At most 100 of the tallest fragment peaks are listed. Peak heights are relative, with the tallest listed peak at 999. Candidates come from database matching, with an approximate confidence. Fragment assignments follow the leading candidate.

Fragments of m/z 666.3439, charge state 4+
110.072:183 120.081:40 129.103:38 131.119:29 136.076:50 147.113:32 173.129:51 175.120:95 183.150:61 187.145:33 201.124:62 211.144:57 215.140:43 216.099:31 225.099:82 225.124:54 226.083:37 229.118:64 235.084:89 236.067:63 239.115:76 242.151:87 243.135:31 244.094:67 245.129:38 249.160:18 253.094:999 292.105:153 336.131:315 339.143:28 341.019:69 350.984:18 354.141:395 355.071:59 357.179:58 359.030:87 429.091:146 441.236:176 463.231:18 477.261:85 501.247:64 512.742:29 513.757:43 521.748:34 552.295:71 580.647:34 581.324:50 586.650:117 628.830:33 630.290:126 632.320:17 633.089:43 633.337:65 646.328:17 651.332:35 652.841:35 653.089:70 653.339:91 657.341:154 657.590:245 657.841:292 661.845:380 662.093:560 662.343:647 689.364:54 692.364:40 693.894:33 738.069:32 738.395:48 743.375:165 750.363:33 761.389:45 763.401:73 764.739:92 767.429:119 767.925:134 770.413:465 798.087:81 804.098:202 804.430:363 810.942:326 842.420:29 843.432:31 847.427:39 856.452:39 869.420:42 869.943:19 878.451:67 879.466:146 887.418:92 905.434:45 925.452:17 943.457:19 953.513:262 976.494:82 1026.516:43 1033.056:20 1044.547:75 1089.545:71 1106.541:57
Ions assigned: 175.120 (y1 +R) | 693.894 (y13 2+) | 767.429 (y14 2+ +F) | 810.942 (y15 2+ +S) | 879.466 (y16 2+ +H) | 586.650 (y16 3+) | 651.332 (y18 3+ +GH) | 1033.056 (y19 2+ +L) | 738.069 (y20 3+ +F) | 770.413 (y21 3+ +P) | 804.098 (y22 3+ +T) | 253.094 (b2 +N(+0.98)H) | 354.141 (b3 +T) | 905.434 (b8) | 521.748 (b9 2+ +H) | 235.084 (b2-H2O) | 236.067 (b2-NH3) | 336.131 (b3-H2O) | 750.363 (b7-H2O) | 887.418 (b8-H2O) | 512.742 (b9-H2O 2+) | 630.290 (b11-NH3 2+) | 225.099 (a2) | 661.845 (parent-H2O 4+) | 662.093 (parent-NH3 4+) | 173.129 (internal IS-CO) | 187.145 (internal TI-CO) | 201.124 (internal IS) | 215.140 (internal TI) | 239.115 (internal HT) | 245.129 (internal PF) | 552.295 (internal PFLGH) | 110.072 (Imm-H) | 120.081 (Imm-F) | 662.343 (parent-NH3 4+ M+1) | 767.925 (y14 2+ M+1) | 804.430 (y22 3+ M+1)
Candidate: N(+0.98)HTPFLGHHSFSVRPGTEATISIR, probability 0.90
Modifications: deamidation on N1
Formula: C118H180N36O35
Theoretical neutral mass: 2661.3412 Da
Matched intensity: 60%
Protein: Epithelial sodium channel subunit delta (SCNN1D, P51172)
Protein's organism: Homo sapiens
Neutral mass: 2661.346 Da
Stretches of unproven order: N1-H2, G7-H8, S12-I23

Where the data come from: Source species: Homo sapiens. Digested with trypsin. Fragmentation method: HCD.